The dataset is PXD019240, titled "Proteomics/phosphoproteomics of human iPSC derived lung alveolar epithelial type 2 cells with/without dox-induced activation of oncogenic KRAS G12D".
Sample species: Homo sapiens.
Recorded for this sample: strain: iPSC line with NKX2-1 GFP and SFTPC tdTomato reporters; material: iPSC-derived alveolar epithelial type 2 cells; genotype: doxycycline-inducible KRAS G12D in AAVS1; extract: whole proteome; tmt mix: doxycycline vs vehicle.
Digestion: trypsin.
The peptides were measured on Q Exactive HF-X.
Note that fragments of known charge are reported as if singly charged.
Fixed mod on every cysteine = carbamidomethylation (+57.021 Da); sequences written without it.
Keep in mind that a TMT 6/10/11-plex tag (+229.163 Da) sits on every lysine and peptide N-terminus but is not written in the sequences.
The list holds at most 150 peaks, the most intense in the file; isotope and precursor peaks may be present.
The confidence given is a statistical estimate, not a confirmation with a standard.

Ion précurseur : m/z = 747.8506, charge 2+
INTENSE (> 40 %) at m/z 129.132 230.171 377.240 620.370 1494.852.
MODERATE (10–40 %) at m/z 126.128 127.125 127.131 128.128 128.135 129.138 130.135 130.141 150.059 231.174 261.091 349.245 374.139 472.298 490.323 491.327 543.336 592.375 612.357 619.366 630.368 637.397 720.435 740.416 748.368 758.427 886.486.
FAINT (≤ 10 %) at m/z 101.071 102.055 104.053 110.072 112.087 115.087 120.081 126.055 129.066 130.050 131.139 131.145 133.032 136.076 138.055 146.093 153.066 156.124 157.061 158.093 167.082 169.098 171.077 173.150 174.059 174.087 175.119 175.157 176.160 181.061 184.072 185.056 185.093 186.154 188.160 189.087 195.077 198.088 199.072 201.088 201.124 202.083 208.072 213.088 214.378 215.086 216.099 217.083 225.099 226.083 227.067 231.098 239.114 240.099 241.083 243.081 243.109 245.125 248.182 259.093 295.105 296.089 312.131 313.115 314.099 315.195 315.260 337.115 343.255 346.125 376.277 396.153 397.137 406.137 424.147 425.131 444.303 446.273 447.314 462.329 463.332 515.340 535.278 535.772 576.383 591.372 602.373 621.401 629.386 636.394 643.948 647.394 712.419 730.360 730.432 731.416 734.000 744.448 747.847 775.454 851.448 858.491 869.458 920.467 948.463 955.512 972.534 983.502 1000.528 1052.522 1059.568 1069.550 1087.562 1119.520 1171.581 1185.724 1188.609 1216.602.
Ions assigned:
ion	m/z
y1+ +M	150.06
b1+ +L	343.26
b2+ +E	472.30
b3+ +A	543.34
b4+ +S	630.37
b5+ +Q	758.43
b6+ +Q	886.49
b7+ +N	1000.53
b8+ +S	1087.56
b9+ +E	1216.60
y2-H2O+	261.09
b4-H2O+	612.36
b5-H2O+	740.42
b6-NH3+	869.46
b7-NH3+	983.50
b8-H2O+	1069.55
a1+	315.26
a2+	444.30
a3+	515.34
a4+	602.37
a5+	730.43
a6+	858.49
a7+	972.53
a8+	1059.57
a9+	1188.61
internal SEE	346.13
Imm-Q	101.07
Imm-E	102.06
Imm-M	104.05
tag ion	230.17
reporter	126.13
reporter	127.13
reporter	127.13
reporter	128.13
reporter	128.14
reporter	129.13
reporter	129.14
reporter	130.14
reporter	130.14
reporter	131.14
reporter	131.15
tag ion isotope	231.17
Sequence: LEASQQNSEEM
ID confidence: high
Modifications: only the fixed ones
Elemental formula: C57[13C]4H100N15[15N]O25S
Calculated monoisotopic mass: 1493.6871 Da
Bond coverage: 10 of 10
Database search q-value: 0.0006
Protein match: B-cell CLL/lymphoma 7 protein family member A (BCL7A, Q4VC05)
Observed mass: 1493.687 Da
Order not shown by the fragments: none